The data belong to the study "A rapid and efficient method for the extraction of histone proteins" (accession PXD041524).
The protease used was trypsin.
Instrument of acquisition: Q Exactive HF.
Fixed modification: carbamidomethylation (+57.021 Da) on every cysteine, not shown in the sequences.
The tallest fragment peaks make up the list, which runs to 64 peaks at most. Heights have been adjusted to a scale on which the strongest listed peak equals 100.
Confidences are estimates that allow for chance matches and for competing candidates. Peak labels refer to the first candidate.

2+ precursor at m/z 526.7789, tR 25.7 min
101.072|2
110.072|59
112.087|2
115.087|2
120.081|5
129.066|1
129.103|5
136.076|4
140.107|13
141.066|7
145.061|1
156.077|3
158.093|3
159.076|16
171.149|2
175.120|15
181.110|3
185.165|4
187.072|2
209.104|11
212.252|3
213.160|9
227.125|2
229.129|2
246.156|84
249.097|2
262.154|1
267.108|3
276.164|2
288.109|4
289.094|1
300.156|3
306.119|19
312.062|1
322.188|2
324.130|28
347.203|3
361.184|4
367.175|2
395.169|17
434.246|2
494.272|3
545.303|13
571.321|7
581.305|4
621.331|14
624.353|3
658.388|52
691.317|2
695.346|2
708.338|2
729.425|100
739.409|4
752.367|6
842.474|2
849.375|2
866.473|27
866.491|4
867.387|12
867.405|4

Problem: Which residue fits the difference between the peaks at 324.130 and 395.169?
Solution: Here the gap is 71.039, a match for alanine (A) with its residue mass of 71.037.

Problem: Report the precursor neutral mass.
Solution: The neutral mass is 1051.543 Da, from (m/z − 1.00728) × 2.

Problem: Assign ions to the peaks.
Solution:
y1 +R: 175.120
y2 +A: 246.156
y3 +D: 361.184
y4 +K[Propionyl]: 545.303
y5 +L: 658.388
y6 +A: 729.425
y7 +H: 866.491
b2 +GE: 187.072
b3 +H: 324.130
b4 +A: 395.169
y1-NH3: 158.093
y2-NH3: 229.129
b3-H2O: 306.119
a2: 159.076
a4: 367.175
HA-CO internal: 181.110
HA internal: 209.104
EH-H2O internal: 249.097
EH internal: 267.108
K[Propionyl]D internal: 300.156
HAL internal: 322.188
immonium H: 110.072
immonium R-NH3: 112.087

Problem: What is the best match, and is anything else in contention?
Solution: GEHALK[Propionyl]DAR (confidence 90%)

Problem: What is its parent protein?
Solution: Keratin, type II cytoskeletal 2 epidermal (KRT2, P35908, Homo sapiens), residues 431 to 439.

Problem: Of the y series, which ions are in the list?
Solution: y1, y2, y3, y4, y5, y6 and y7.

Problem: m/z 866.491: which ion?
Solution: mz=866.491; ion=y7; description=the last 7 residues (HALKDAR), charge 1+